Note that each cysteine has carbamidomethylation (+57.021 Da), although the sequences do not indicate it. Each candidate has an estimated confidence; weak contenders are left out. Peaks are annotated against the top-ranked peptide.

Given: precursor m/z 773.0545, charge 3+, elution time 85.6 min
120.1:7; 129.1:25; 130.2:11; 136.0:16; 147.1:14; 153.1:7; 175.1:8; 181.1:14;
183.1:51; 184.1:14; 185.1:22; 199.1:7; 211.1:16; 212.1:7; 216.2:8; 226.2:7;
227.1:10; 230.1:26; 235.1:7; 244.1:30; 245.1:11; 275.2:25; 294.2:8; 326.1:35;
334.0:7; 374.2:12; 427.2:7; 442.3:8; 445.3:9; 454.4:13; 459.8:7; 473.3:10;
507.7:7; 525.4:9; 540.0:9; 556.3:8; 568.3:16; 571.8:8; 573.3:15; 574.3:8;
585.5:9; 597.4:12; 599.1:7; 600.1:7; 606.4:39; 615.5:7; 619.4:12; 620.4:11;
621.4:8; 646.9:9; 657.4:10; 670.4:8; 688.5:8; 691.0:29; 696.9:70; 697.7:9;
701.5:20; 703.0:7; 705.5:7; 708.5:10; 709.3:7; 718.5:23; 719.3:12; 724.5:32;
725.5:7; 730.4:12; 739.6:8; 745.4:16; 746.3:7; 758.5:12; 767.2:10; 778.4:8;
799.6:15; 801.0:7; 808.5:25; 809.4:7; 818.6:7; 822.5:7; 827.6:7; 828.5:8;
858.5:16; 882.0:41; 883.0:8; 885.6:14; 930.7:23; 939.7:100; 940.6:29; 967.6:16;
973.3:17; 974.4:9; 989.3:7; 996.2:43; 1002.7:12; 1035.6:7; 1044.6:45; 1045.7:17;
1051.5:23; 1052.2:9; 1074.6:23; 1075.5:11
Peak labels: 147.1 = y1 +K, 275.2 = y3 +GA, 374.2 = y4 +V, 445.3 = y5 +A, 573.3 = y6 +Q, 688.5 = y7 +D, 745.4 = y8 +G, 858.5 = y9 +L, 1074.6 = y11 +TD, 606.4 = y12^2 +H, 808.5 = y16^2, 882.0 = y17^2 +F, 939.7 = y18^2 +D, 996.2 = y19^2 +I, 1044.6 = y20^2 +P, 696.9 = y20^3, 129.1 = b2 +GA, 230.1 = b3 +T, 670.4 = y7-18, 767.2 = precursor-18^3, 120.1 = imm F, 136.0 = imm Y, 574.3 = y6 iso1, 746.3 = y8 iso1, 1075.5 = y11 iso1
Peptide: GATPIDFAYAVHTDLGDQAVGAK
Assignment confidence: confident
Share of listed intensity explained: 40%
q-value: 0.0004
Measured neutral mass: 2316.142 Da
Residues the ladder does not order: G1-A2, A8-V11, T13-D14, G21-A22

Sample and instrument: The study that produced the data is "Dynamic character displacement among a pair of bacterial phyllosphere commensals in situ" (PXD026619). The study's record names Rhizobium sp. Leaf68 and Sphingomonas sp. Leaf257. Proteolytic enzyme: trypsin. Measured on Orbitrap Fusion (HCD). Fragment m/z values are accurate only to about 0.5.